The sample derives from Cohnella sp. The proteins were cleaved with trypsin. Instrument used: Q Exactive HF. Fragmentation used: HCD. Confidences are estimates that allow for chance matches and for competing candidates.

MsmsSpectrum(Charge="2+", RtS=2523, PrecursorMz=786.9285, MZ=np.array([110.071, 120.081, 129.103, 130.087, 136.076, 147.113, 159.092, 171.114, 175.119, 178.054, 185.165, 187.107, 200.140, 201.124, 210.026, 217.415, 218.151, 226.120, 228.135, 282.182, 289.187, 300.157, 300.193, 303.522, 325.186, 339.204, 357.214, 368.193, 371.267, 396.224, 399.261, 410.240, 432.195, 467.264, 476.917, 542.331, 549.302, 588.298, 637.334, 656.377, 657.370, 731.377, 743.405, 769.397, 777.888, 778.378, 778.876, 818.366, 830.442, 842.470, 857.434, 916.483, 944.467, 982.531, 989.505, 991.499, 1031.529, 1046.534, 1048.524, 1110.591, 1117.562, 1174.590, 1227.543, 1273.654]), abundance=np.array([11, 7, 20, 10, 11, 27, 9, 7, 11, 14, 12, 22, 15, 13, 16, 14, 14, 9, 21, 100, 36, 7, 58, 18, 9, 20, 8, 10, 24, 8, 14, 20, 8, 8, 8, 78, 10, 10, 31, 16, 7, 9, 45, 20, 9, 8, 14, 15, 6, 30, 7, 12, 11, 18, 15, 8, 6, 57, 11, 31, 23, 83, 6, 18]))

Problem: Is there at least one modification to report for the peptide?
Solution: Yes. The peptide carries the following: oxidation on M8.

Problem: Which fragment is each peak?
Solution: y1-H2O = 129.103 | y1-NH3 = 130.087 | y1 = 147.113 | int. VA = 171.114 | b2 = 187.107 | y2-H2O = 200.140 | y2-NH3 = 201.124 | y2 = 218.151 | int. VGA = 228.135 | b3-H2O = 282.182 | y3 = 289.187 | b3 = 300.193 | int. PGVA = 325.186 | int. SIVG = 357.214 | int. NPGV = 368.193 | a4 = 371.267 | int. PGVAA = 396.224 | b4 = 399.261 | y6 = 542.331 | y14^2+ = 637.334 | y7 = 656.377 | b8 = 731.377 | y8 = 743.405 | b9 = 830.442 | y9 = 842.470 | y11-CH4SO = 982.531 | y10 = 989.505 | b11 = 1031.529 | y11 = 1046.534 | y13-CH4SO = 1110.591 | y12 = 1117.562 | y13 = 1174.590 | y14 = 1273.654

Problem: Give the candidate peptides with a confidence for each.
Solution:
* VSIVGAGM(ox)VSNPGVAAK, 99%

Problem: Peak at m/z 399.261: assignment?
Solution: m/z 399.261 is labelled b4, which refers to the first 4 residues (VSIV), charge 1+.

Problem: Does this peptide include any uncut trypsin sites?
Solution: None present.

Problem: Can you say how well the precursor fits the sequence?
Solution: Calculated m/z: 786.9243; error: +5.3 ppm.